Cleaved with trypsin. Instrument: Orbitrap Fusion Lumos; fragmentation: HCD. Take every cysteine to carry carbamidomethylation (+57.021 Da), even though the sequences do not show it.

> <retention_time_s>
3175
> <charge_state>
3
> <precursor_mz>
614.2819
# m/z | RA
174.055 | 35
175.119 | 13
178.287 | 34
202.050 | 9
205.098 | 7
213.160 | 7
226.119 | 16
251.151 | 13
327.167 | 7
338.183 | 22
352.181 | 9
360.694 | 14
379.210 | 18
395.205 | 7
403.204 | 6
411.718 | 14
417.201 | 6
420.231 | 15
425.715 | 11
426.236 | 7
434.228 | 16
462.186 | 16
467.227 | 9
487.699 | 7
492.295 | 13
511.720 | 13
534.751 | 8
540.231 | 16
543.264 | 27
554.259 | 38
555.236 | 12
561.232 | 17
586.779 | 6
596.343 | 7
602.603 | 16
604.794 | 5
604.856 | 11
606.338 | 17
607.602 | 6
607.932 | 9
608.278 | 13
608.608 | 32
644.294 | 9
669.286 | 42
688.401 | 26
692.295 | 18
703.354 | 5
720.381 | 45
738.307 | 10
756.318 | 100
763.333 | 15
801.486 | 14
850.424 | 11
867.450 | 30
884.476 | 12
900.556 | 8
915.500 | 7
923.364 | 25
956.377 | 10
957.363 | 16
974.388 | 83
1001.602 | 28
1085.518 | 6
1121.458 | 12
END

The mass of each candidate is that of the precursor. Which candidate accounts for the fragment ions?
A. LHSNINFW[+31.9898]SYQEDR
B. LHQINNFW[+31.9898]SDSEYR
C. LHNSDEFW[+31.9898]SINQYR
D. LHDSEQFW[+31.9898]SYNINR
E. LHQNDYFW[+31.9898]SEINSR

B, peptide LHQINNFW[+31.9898]SDSEYR.

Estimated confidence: probable, 90%
Fragment matches:
* 175.119 = y1
* 251.151 = b2
* 338.183 = y2
* 352.181 = b6-NH3^2+
* 360.694 = b6^2+
* 379.210 = b3
* 425.715 = b7-NH3^2+
* 434.228 = b7^2+
* 467.227 = y3
* 487.699 = y7^2+
* 492.295 = b4
* 534.751 = b8-NH3^2+
* 543.264 = b8^2+
* 554.259 = y4
* 561.232 = y8^2+
* 586.779 = b9^2+
* 606.338 = b5
* 608.278 = parent-H2O^3+
* 608.608 = parent-NH3^3+
* 644.294 = b10^2+
* 669.286 = y5
* 703.354 = b6-NH3
* 720.381 = b6
* 738.307 = y6-H2O
* 756.318 = y6
* 850.424 = b7-NH3
* 867.450 = b7
* 956.377 = y7-H2O
* 957.363 = y7-NH3
* 974.388 = y7
* 1085.518 = b8
* 1121.458 = y8